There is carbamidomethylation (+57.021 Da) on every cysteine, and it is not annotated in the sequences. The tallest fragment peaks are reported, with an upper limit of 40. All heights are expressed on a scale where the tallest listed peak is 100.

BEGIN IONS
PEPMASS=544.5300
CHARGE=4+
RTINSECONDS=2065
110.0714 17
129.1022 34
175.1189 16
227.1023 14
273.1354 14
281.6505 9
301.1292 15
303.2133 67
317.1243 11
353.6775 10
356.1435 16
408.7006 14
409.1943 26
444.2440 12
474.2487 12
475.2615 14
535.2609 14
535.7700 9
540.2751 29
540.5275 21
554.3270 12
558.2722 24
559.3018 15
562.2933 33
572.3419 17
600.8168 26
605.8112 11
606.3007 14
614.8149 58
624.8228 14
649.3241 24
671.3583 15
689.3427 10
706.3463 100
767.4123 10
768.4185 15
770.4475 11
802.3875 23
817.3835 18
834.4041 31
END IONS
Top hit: KSDKLPEEMGLLQGSSGDKR
Confidence: 0.99
Calculated monoisotopic mass: 2174.1001 Da
Precursor error: -4.2 ppm
From protein: Cell surface glycoprotein MUC18 (MCAM, P43121)
Protein's organism: Homo sapiens
Observed mass: 2174.091 Da
Residues whose order the peaks leave open: K1-L5, P6-E7, G17-D18
What each peak is: 175.1189 y1 +R | 303.2133 y2 +K | 475.2615 y4 +GD | 562.2933 y5 +S | 281.6505 y5(2+) | 649.3241 y6 +S | 706.3463 y7 +G | 353.6775 y7(2+) | 834.4041 y8 +Q | 474.2487 y9(2+) +L | 559.3018 y11(2+) +GL | 624.8228 y12(2+) +M | 689.3427 y13(2+) +E | 802.3875 y15(2+) +PE | 535.2609 y15(3+) | 572.3419 b5 | 558.2722 b10(2+) | 614.8149 b11(2+) +L | 671.3583 b12(2+) +L | 273.1354 y5-NH3(2+) | 817.3835 y8-NH3 | 408.7006 y8-H2O(2+) | 409.1943 y8-NH3(2+) | 554.3270 b5-H2O | 605.8112 b11-H2O(2+) | 606.3007 b11-NH3(2+) | 540.2751 parent-NH3(4+) | 227.1023 int(PE) | 356.1435 int(PEE) | 444.2440 int(SDKL) | 540.5275 parent-NH3(4+) iso1

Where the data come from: The sample under study is from Homo sapiens. Precursors were fragmented using HCD.